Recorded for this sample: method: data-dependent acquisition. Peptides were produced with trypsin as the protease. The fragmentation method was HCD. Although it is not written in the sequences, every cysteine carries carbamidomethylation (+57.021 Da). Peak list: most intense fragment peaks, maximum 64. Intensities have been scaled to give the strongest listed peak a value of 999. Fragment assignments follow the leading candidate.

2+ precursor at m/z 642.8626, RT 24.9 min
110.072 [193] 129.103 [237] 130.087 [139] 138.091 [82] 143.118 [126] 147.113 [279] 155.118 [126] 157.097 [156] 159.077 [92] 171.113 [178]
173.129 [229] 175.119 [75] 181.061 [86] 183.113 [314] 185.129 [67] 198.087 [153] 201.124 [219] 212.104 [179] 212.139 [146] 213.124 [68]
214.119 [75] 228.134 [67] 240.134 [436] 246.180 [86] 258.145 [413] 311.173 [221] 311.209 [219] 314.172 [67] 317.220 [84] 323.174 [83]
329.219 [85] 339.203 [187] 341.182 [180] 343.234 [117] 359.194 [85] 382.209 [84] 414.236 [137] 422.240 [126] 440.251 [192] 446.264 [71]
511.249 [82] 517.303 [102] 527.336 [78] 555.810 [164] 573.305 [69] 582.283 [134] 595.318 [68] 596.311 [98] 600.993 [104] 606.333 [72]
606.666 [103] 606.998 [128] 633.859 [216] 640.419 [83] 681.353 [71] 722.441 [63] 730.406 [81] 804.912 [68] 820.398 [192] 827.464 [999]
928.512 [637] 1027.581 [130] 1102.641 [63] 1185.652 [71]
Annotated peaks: 147.113 -> y1 +K; 246.180 -> y2 +V; 317.220 -> y3 +A; 446.264 -> y4 +E; 517.303 -> y5 +A; 730.406 -> y7 +NV; 827.464 -> y8 +P; 414.236 -> y8++; 928.512 -> y9 +T; 1027.581 -> y10 +V; 1185.652 -> y12 +GT; 157.097 -> b2 +VG; 258.145 -> b3 +T; 130.087 -> y1-NH3; 555.810 -> y11-H2O++; 240.134 -> b3-H2O; 339.203 -> b4-H2O; 440.251 -> b5-H2O; 129.103 -> a2; 633.859 -> parent-H2O++; 143.118 -> int(VA-CO); 159.077 -> int(GT); 171.113 -> int(VA); 173.129 -> int(TV-CO); 183.113 -> int(TV-H2O); 201.124 -> int(TV); 212.104 -> int(PN); 214.119 -> int(NV); 311.173 -> int(PNV); 359.194 -> int(GTVT); 382.209 -> int(PNVA); 511.249 -> int(PNVAE)
Best hit: VGTVTPNVAEAVK, 99%
Formula: C56H97N15O19 | Calculated mass: 1283.7085 Da | Error: +1.7 ppm | Matched intensity: 67% | Cleavages seen: 11 of 12 | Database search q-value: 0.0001 | Neutral mass: 1283.711 Da